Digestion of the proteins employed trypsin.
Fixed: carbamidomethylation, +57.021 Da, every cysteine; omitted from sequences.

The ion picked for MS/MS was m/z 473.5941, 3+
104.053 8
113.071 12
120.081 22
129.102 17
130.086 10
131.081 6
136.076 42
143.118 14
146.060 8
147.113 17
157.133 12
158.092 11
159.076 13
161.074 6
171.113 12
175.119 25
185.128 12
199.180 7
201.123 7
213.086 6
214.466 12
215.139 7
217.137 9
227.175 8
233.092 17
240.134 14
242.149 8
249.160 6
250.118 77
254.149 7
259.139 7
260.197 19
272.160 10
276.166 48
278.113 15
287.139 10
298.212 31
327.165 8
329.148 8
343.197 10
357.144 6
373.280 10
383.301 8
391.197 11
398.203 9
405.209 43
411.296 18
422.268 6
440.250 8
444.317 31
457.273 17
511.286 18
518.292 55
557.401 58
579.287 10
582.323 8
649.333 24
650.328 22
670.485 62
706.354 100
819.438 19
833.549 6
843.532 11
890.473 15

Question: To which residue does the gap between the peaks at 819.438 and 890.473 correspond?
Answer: Difference 71.035, in line with alanine (A) (residue mass 71.037).

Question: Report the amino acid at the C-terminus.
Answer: Arginine (R)

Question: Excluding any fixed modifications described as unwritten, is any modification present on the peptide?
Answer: No, there is none to report.

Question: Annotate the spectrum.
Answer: y1 +R at 175.119 | y2 +T at 276.166 | y3 +E at 405.209 | y4 +I at 518.292 | y5 +M at 649.333 | y6 +G at 706.354 | y7 +L at 819.438 | y8 +A at 890.473 | b2 +AS at 159.076 | y1-17 at 158.092 | y2-17 at 259.139 | b3-18 at 240.134 | b5-18 at 398.203 | b6-18 at 511.286 | b7-18 at 582.323 | a2 at 131.081 | internal GIA at 242.149 | internal TGI-18 at 254.149 | internal TGI at 272.160 | internal IAL at 298.212 | internal TGIA at 343.197 | Imm-M at 104.053

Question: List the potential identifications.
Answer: {"ASVTGIALGMIETR": "very high"}

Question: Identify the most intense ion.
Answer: m/z 706.354 is y6: the last 6 residues (GMIETR), charge 1+.

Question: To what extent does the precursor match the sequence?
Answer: The computed m/z is 473.5939; the error is therefore +0.4 ppm.

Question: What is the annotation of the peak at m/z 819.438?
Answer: m/z: 819.438 | Ion: y7 | Description: the last 7 residues (LGMIETR), charge 1+

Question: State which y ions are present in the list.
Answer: y1, y2, y3, y4, y5, y6, y7 and y8.